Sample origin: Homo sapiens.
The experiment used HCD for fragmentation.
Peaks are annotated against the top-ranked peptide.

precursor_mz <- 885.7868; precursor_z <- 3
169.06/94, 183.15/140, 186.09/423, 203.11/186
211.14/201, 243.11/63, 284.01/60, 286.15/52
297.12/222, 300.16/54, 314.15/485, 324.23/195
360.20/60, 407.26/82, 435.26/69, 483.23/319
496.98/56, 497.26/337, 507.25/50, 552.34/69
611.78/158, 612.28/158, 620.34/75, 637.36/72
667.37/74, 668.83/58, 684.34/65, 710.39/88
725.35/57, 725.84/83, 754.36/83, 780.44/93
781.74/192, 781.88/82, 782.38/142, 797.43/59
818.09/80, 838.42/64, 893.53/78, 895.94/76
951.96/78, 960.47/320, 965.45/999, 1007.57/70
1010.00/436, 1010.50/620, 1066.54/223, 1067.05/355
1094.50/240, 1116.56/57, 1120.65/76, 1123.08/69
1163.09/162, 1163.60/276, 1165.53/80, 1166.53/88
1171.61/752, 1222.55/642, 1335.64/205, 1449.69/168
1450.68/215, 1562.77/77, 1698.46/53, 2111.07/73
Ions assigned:
169.06 b2-NH3
183.15 int. PL-CO
186.09 b2
211.14 int. PL
243.11 int. NQ
286.15 a3
297.12 b3-NH3
314.15 b3
324.23 int. PLI
360.20 y3
483.23 y9++
497.26 y4
507.25 b5-NH3
552.34 int. PLIVE
611.78 y12++
612.28 y5
620.34 b6-NH3
637.36 b6
667.37 int. PLIVED
725.35 y14++
725.84 y14++ iso1
754.36 y7
781.88 y15++
782.38 y15++ iso1
838.42 y16++
895.94 y17++
951.96 y18-NH3++
960.47 y18++
965.45 y9
1010.00 y19++
1010.50 y19++ iso1
1066.54 y20++
1094.50 y10
1123.08 y21++
1163.09 y22-NH3++
1163.60 y22-NH3++ iso1
1165.53 y11
1166.53 y11 iso1
1171.61 y22++
1222.55 y12
1335.64 y13
1449.69 y14
1450.68 y14 iso1
1562.77 y15
Putative peptide: ANQPLIVEDLLNLGAEPNAADHQGR
Estimated confidence: 99%
Elemental formula: C113H183N35O39
Calculated monoisotopic mass: 2654.3412 Da
Mass error: -1.0 ppm
Organism: Homo sapiens